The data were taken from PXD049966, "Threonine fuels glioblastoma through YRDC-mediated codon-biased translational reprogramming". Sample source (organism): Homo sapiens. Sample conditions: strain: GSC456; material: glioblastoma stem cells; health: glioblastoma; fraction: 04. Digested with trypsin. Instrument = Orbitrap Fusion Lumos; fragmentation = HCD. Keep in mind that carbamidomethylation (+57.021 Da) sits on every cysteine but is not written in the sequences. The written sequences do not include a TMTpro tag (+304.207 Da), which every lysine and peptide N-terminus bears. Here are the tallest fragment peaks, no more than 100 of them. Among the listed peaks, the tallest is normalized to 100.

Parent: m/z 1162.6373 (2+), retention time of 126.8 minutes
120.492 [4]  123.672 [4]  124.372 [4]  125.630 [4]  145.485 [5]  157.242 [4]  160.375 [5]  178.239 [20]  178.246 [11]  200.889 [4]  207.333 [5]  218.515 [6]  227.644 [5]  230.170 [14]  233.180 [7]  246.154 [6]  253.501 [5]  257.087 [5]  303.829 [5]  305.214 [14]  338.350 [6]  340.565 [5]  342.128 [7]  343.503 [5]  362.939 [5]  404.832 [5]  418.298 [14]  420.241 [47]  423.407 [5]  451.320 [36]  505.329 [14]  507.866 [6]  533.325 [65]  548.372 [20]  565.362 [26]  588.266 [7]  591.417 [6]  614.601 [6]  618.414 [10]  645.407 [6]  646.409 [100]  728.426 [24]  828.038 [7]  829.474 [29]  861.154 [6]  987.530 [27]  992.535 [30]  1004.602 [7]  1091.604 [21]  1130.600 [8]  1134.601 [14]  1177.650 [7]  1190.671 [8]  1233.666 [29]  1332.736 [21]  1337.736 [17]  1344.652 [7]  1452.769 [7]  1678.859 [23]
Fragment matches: 305.214 [cleaved tag] | 342.128 [int. PED] | 420.241 [b1] | 451.320 [y1] | 505.329 [a2] | 533.325 [b2] | 565.362 [y2] | 588.266 [int. PEDFV] | 618.414 [a3] | 646.409 [b3] | 728.426 [y3] | 829.474 [y4] | 987.530 [b6] | 992.535 [y5] | 1091.604 [y6] | 1134.601 [b7] | 1190.671 [y7] | 1233.666 [b8] | 1332.736 [b9] | 1337.736 [y8] | 1452.769 [y9] | 1678.859 [y11]
Call: DLLPEDFVVYTYNK - near certain, 99%
Mods: only the fixed ones | Formula: C97[13C]14H168N18[15N]4O31 | Calculated monoisotopic mass: 2323.2597 Da | Explained intensity: 70% | Cleavages seen: 12 of 13 | Taxon: Homo sapiens | Precursor neutral mass: 2323.260 Da | Order taken from the database: P4-E5